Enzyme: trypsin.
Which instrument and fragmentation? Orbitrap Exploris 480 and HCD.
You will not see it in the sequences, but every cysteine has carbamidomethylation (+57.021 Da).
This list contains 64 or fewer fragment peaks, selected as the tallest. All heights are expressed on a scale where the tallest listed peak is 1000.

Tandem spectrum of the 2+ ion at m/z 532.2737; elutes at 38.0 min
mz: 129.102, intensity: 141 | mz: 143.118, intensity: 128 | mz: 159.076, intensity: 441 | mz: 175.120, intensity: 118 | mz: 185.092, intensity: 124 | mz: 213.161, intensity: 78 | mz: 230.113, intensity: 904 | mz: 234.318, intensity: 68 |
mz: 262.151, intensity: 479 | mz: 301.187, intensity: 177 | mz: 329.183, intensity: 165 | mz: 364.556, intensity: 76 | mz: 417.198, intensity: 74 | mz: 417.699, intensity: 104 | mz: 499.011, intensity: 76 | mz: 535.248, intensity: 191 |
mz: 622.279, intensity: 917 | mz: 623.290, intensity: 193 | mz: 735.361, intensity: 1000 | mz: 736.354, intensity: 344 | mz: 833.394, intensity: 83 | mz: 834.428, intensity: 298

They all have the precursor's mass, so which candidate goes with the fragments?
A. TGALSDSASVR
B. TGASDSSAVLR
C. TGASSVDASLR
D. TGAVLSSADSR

Option D: TGAVLSSADSR. The counts of b and y ions that match are 4 for A, 4 for B, 4 for C and 9 for D.

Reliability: secure, 99%
Fragment annotation:
b2 159.076
y1 175.120
internal VL 213.161
b3 230.113
y2 262.151
a4 301.187
b4 329.183
y5 535.248
y6 622.279
y7 735.361
y8 834.428